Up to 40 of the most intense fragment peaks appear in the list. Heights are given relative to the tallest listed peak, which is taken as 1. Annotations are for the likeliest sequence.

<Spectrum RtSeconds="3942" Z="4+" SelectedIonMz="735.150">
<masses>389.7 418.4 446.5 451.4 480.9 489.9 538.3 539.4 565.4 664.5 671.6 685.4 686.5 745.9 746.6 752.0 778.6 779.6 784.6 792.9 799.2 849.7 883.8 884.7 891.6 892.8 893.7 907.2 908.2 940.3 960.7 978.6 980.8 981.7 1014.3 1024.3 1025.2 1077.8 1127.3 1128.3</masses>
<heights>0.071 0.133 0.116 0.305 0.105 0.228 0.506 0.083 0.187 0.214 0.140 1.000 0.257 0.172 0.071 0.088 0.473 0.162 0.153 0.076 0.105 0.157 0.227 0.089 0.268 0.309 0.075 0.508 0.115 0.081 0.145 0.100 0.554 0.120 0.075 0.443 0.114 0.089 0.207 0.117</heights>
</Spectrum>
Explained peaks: y1 +K[+304.2054] = 451.4, y2 +S = 538.3, y3 +F = 685.4, y4 +V = 784.6, y11(2+) = 799.2, y12(2+) +T = 849.7, y13(2+) +D = 907.2, y14(2+) +F = 980.8, y15(2+) +S = 1024.3, b1 +[+304.2054]-L = 418.4, b2 +F = 565.4, b3 +V = 664.5, b5 +GG = 778.6, b5(2+) = 389.7, b6 +L = 891.6, b7 +S = 978.6, b10(2+) +FDT = 671.6, b12(2+) +NE = 792.9, b14(2+) +QA = 892.8, b17(2+) +LEQ = 1077.8, b18(2+) +V = 1127.3, b7-H2O = 960.7, y2+i = 539.4, y3+i = 686.5, b5+i = 779.6
Interpretation: [+304.2054]-LFVGGLSFDTNEQALEQVFSK[+304.2054] (confident)
Monoisotopic mass: 2936.5745 Da
Bonds covered: 15 of 20
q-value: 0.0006
Stretches of unproven order: N11-E12, Q13-A14, L15-Q17

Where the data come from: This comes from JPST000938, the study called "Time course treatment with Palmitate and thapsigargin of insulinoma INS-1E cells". Material from Rattus rattus was analysed. Cleavage enzyme: trypsin. MS instrument: LTQ Orbitrap Velos | fragmentation: CID. Fragments were measured at unit resolution, so match them within 0.5 m/z.